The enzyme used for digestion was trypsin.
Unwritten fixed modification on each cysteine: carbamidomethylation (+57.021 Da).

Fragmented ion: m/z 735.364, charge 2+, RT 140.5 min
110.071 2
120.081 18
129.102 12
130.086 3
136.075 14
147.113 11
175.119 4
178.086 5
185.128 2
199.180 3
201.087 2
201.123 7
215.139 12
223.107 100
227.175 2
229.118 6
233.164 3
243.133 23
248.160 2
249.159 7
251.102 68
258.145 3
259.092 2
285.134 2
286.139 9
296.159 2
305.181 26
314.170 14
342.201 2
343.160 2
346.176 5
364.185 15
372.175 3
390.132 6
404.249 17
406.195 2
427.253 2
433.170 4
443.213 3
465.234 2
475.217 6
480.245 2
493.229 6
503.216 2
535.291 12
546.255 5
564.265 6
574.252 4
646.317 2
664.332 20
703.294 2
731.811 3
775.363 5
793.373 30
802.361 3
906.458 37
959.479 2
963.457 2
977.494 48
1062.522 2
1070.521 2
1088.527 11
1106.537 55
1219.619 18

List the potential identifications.
SYIEALEEMVGTK
Assignment confidence: almost certain, 99%

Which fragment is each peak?
129.102 [y1-H2O], 130.086 [y1-NH3], 136.075 [imm(Y)], 147.113 [y1], 185.128 [int AL], 201.087 [int EA], 215.139 [int IE-CO], 223.107 [a2], 243.133 [int IE], 248.160 [y2], 251.102 [b2], 258.145 [int VGT], 259.092 [int EE], 296.159 [int IEA-H2O], 305.181 [y3], 314.170 [int IEA], 346.176 [b3-H2O], 364.185 [b3], 372.175 [int LEE], 390.132 [int EEM], 404.249 [y4], 406.195 [int YIE], 427.253 [int IEAL], 443.213 [int EALE], 465.234 [a4], 475.217 [b4-H2O], 480.245 [y9-H2O^2], 493.229 [b4], 503.216 [int LEEM], 535.291 [y5], 546.255 [b5-H2O], 564.265 [b5], 646.317 [y6-H2O], 664.332 [y6], 775.363 [y7-H2O], 793.373 [y7], 906.458 [y8], 959.479 [y9-H2O], 977.494 [y9], 1088.527 [y10-H2O], 1106.537 [y10], 1219.619 [y11]